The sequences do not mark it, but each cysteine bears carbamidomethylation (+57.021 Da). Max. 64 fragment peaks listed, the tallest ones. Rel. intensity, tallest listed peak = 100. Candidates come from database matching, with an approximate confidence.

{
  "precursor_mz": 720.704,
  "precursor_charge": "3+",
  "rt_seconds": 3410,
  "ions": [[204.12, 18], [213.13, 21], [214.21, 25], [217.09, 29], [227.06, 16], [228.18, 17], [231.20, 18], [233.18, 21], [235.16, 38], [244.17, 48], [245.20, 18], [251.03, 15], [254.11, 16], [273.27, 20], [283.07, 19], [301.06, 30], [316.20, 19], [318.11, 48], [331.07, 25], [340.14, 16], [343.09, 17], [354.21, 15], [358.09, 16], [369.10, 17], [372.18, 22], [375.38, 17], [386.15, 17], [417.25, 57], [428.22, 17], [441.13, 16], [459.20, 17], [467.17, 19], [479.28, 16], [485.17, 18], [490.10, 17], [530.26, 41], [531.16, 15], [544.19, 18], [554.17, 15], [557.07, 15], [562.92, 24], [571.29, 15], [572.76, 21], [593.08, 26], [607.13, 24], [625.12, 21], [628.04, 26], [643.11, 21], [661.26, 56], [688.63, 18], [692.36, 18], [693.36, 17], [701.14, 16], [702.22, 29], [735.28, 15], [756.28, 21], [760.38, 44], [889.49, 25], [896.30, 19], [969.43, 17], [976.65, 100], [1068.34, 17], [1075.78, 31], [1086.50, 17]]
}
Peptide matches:
1. KAGLTVM[Oxidation]FDGPMFNEFVIK | leaning
2. KAGLTVMFDGPM[Oxidation]FNEFVIK | doubtful
Source protein: Probable glycine dehydrogenase (decarboxylating) subunit 1 (gcvPA, P54376) | Position in protein: 371-389 | Measured neutral mass: 2159.090 Da
Annotation for the leading candidate: 318.11 y5++, 375.38 y6++, 562.92 y9++, 896.30 y7 or y15++

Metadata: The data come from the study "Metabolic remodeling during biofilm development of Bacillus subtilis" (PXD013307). organism=Bacillus subtilis subsp. subtilis NCIB 3610 = ATCC 6051 = DSM 10. The sample: strain: NCIB 3610; material: pellicle biofilm cells; time: 28 h. Proteins were proteolysed with trypsin. The spectra were recorded with HCD fragmentation. The fragment scans are low resolution (about ±0.5 m/z).